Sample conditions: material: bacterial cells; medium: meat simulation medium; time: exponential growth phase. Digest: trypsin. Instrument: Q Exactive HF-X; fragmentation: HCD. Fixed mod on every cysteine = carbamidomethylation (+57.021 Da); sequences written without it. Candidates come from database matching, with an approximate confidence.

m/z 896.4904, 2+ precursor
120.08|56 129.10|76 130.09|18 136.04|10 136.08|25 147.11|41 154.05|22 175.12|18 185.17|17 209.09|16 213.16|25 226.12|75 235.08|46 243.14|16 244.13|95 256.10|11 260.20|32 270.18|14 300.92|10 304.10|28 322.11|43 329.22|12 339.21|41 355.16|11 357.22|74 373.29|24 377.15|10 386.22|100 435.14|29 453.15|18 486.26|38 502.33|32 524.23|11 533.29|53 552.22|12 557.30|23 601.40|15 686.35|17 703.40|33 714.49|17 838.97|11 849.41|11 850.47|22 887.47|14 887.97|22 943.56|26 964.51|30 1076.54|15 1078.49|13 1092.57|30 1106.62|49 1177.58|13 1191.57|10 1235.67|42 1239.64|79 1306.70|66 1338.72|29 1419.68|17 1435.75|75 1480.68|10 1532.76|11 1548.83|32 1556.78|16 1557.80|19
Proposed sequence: DKIEAEYNDLVELIK - highly likely
Modifications: none; Formula: C80H130N18O28; Calculated monoisotopic mass: 1790.9302 Da; Explained intensity: 58%; Backbone bonds with an ion: 13 of 14; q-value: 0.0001; Protein: DNA gyrase subunit A (gyrA, A0AAW9K1X2); Position in protein: 438-452; Species: Carnobacterium maltaromaticum; Measured neutral mass: 1790.966 Da
Matched peaks:
b2+: 244.13
y1-H2O+: 129.10
y12+: 1435.75
b2-H2O+: 226.12
b3+: 357.22
y11+: 1306.70
y9+: 1106.62
y10+: 1235.67
y1+: 147.11
b3-H2O+: 339.21
b4+: 486.26
y4+: 502.33
y2+: 260.20
y13+: 1548.83
y8+: 943.56
imm(Y): 136.08
int. LV: 213.16
y3+: 373.29
b5+: 557.30
parent-NH3++: 887.97
y1-NH3+: 130.09
y6+: 714.49
b12+: 1419.68
b6+: 686.35
int. LV-CO: 185.17
int. IE: 243.14
y5+: 601.40
parent-H2O++: 887.47
b9+: 1078.49
a3+: 329.22
y14++: 838.97
b13+: 1532.76
b7+: 849.41
b10+: 1191.57